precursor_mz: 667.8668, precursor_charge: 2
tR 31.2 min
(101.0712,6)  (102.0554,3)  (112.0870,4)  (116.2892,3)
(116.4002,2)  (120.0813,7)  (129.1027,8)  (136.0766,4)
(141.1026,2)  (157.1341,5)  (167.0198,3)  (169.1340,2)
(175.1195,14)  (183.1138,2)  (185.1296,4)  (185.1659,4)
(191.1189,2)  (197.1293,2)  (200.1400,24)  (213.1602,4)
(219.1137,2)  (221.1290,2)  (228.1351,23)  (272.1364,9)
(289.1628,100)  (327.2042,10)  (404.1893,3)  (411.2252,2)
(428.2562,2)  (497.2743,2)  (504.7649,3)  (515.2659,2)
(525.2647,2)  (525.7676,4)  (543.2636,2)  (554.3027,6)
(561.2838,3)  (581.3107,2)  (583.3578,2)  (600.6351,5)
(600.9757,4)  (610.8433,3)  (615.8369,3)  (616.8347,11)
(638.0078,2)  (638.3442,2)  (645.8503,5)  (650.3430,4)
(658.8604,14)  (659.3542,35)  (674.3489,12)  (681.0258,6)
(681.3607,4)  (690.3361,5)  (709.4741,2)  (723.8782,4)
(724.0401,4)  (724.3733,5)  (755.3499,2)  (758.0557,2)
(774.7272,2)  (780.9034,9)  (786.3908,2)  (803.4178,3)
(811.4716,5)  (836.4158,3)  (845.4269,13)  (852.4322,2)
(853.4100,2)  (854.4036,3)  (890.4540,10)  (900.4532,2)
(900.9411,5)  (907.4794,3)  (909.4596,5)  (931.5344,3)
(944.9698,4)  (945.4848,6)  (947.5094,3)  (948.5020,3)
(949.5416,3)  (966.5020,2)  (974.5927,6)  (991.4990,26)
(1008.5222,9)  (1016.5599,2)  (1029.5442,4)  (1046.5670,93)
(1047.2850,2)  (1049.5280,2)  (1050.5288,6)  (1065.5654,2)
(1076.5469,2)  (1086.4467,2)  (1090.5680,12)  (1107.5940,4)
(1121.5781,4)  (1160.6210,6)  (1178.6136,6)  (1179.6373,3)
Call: NLVTSLFRDNR
How sure: 99%
Mods: none
Molecular formula: C57H95N19O18
Theoretical neutral mass: 1333.7102 Da
Precursor mass error: +6.6 ppm
Explained intensity: 64%
Bonds covered: 7 of 10
Protein match: Large ribosomal subunit protein bL17 (rplQ, A0A1M6GAK4)
Stretches of unproven order: S5-R8
Labelled peaks: 175.12 -> y1 +R, 289.16 -> y2 +N, 404.19 -> y3 +D, 907.48 -> y7, 1008.52 -> y8 +T, 504.76 -> y8²⁺, 1107.59 -> y9 +V, 554.30 -> y9²⁺, 610.84 -> y10²⁺ +L, 228.14 -> b2 +NL, 327.20 -> b3 +V, 428.26 -> b4 +T, 931.53 -> b8, 1046.57 -> b9 +D, 1160.62 -> b10 +N, 272.14 -> y2-NH3, 543.26 -> y4-NH3, 690.34 -> y5-NH3, 803.42 -> y6-NH3, 890.45 -> y7-NH3, 991.50 -> y8-NH3, 1090.57 -> y9-NH3, 411.23 -> b4-NH3, 497.27 -> b5-H2O, 1029.54 -> b9-NH3, 200.14 -> a2, 658.86 -> p-H2O²⁺, 659.35 -> p-NH3²⁺, 185.17 -> int. LV-CO, 213.16 -> int. LV, 112.09 -> Imm-R-NH3, 120.08 -> Imm-F

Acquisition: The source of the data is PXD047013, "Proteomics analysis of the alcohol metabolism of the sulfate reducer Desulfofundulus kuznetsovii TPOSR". Sampled organism(s): Desulfofundulus sp. TPOSR. Conditions of this sample: strain: TPOSR (DSM 110707); genome: GCF_011393055.1; material: cells; treatment: lactate (20 mM) as electron donor; time: mid-exponential phase. Peptides were produced with trypsin as the protease. Note that the data were acquired on Orbitrap Exploris 480 with HCD fragmentation.